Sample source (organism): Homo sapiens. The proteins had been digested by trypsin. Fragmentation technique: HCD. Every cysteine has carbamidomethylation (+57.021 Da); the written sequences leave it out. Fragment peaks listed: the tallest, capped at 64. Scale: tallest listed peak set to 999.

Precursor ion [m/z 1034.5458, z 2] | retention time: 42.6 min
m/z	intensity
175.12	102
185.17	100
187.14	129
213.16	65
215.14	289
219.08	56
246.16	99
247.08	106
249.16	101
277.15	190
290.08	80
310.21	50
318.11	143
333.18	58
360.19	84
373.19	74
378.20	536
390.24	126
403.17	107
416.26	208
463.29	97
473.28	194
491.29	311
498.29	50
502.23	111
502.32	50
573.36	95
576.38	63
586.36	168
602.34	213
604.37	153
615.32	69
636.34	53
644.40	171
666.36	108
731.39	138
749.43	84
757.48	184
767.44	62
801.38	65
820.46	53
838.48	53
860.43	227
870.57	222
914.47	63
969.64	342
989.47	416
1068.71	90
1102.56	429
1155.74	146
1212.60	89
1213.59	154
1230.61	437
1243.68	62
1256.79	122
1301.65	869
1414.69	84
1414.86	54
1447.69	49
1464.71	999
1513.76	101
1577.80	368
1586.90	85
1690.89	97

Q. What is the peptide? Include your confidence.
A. TLYLLYAQLEEEWGLAR
Match probability: 99%

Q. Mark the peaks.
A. y1 = 175.12; y2 = 246.16; y4 = 416.26; y5 = 602.34; y6 = 731.39; y7 = 860.43; y8 = 989.47; y9 = 1102.56; y10 = 1230.61; y11 = 1301.65; y12 = 1464.71; y13 = 1577.80; y14 = 1690.89; b2 = 215.14; b3 = 378.20; b4 = 491.29; b5 = 604.37; b6 = 767.44; b7 = 838.48; y10-H2O = 1212.60; y10-NH3 = 1213.59; y12-NH3 = 1447.69; b3-H2O = 360.19; b4-H2O = 473.28; b5-H2O = 586.36; b6-H2O = 749.43; b7-H2O = 820.46; a2 = 187.14; a4 = 463.29; a5 = 576.38; internal LY-CO = 249.16; internal LY = 277.15; internal LYL = 390.24